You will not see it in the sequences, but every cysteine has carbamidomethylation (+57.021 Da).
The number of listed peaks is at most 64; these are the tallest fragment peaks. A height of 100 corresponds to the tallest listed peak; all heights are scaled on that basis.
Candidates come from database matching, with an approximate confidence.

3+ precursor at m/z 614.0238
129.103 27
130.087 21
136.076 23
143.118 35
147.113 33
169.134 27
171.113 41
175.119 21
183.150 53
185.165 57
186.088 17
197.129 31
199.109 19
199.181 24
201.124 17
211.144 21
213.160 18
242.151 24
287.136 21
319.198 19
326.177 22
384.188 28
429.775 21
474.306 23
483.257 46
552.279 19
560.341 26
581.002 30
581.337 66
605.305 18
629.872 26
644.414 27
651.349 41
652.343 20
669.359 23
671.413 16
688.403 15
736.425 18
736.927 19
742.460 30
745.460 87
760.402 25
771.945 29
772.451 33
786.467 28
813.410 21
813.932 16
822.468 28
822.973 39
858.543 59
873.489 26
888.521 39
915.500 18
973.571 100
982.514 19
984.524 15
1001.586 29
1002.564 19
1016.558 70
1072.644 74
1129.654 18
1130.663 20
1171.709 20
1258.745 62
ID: VPTANVSVVDLTVRLEK
Assignment confidence: 99%
Other contenders: none in contention
PTMs: none
Formula: C81H142N22O26
Calculated monoisotopic mass: 1839.0466 Da
Mass error: +1.6 ppm
Matched intensity: 53%
Backbone bonds with an ion: 13 of 16
Order taken from the database: V13-E16
Annotation:
  129.10 y1-H2O+
  130.09 y1-NH3+
  147.11 y1+
  169.13 a2+
  186.09 int(AN)
  197.13 b2+
  199.11 int(PT)
  201.12 int(TV)
  287.14 int(TAN)
  384.19 int(PTAN)
  429.78 y7++
  483.26 b5+
  581.00 y16+++
  629.87 y11++
  644.41 y5+
  651.35 b7-H2O+
  669.36 b7+
  736.43 y13++
  736.93 y13++ isotope
  745.46 y6+
  771.95 y14++
  772.45 y14++ isotope
  822.47 y15++
  822.97 y15++ isotope
  858.54 y7+
  973.57 y8+
  982.51 b10+
  1072.64 y9+
  1171.71 y10+
  1258.75 y11+
Looks chimeric with: GIAFIEYETEQGAITAK/3 at m/z 614.31, with b2+ 171.11, b3+ 242.15, y3+ 319.20, y6+ 560.34, y7+ 688.40

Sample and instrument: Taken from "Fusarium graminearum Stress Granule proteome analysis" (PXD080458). Organism(s): Fusarium graminearum. Recorded for this sample: extract: stress granule-enriched fraction. Protein cleavage by trypsin. Instrument = Q Exactive.